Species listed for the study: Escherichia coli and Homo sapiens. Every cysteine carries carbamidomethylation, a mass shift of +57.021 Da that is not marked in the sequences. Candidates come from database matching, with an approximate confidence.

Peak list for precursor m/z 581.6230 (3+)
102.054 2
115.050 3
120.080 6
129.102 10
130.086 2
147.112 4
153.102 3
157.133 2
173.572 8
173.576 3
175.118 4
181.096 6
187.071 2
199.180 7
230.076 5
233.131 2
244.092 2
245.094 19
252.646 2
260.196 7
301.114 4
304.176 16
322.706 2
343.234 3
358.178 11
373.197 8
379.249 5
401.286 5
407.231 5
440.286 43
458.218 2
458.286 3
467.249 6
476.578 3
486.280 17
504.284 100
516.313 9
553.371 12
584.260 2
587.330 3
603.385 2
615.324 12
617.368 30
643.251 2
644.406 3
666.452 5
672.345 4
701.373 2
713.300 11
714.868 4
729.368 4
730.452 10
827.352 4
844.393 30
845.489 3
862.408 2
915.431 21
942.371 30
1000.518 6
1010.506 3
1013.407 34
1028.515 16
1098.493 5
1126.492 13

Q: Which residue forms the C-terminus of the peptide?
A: K (lysine).

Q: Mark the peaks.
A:
* 147.112 = y(1) +K
* 260.196 = y(2) +L
* 407.231 = y(3) +M[Oxidation]
* 504.284 = y(4) +P
* 252.646 = y(4)++
* 617.368 = y(5) +I
* 730.452 = y(6) +L
* 304.176 = b(2) +RF
* 584.260 = b(4) +S[Phospho]L
* 713.300 = b(5) +E
* 942.371 = b(8) +GGD
* 1013.407 = b(9) +A
* 1126.492 = b(10) +L
* 129.102 = y(1)-H2O
* 130.086 = y(1)-NH3
* 343.234 = y(3)-CH4SO
* 440.286 = y(4)-CH4SO
* 553.371 = y(5)-CH4SO
* 666.452 = y(6)-CH4SO
* 373.197 = b(3)-H3PO4
* 486.280 = b(4)-H3PO4
* 615.324 = b(5)-H3PO4
* 672.345 = b(6)-H3PO4
* 729.368 = b(7)-H3PO4
* 844.393 = b(8)-H3PO4
* 915.431 = b(9)-H3PO4
* 458.218 = b(9)-H3PO4++
* 1028.515 = b(10)-H3PO4
* 1098.493 = a(10)
* 115.050 = internal GG
* 187.071 = internal EG
* 230.076 = internal GGD
* 244.092 = internal EGG
* 245.094 = internal PM[Oxidation]
* 301.114 = internal GGDA
* 358.178 = internal IPM[Oxidation]
* 102.054 = Imm-E
* 120.080 = Imm-F

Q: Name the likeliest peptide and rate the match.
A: RFS[Phospho]LEGGDALIPM[Oxidation]LK (confidence 99%)

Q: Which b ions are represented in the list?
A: b2, b4, b5, b8, b9 and b10.

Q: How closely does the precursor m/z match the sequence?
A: Error -0.1 ppm vs. calculated m/z 581.6231.

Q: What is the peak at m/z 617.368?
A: m/z 617.368 is due to y(5), that is, the last 5 residues (IPMLK), charge 1+.